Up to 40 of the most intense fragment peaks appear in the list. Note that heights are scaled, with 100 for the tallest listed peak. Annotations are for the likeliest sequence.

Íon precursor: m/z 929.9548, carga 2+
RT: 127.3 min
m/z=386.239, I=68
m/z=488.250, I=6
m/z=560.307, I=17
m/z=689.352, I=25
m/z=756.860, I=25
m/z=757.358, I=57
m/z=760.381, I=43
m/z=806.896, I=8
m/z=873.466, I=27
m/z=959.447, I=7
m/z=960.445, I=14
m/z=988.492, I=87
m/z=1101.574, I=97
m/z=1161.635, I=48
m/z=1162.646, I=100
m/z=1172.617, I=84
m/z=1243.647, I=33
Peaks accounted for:
mz,ion
386.239,y4
560.307,y6
689.352,y7
760.381,y8
873.466,y9
988.492,y10
1101.574,y11
1172.617,y12
1243.647,y13
Ranking:
- ISADNDAALDLAESSPAAK	confident, 99%
Monoisotopic mass: 1857.8956 Da
Share of listed intensity explained: 64%
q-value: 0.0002
Organism: Pseudomonas putida
Order not shown by the fragments: I1-D6, P16-K19

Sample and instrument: Source species: Pseudomonas putida KT2440. Conditions of this sample: strain: PaW85 (KT2440 isogenic); material: whole cells; genotype: wild type; medium: M9 glucose + casamino acids; time: mid-log phase. Peptides were generated by digestion with trypsin. Source instrument: LTQ Orbitrap XL.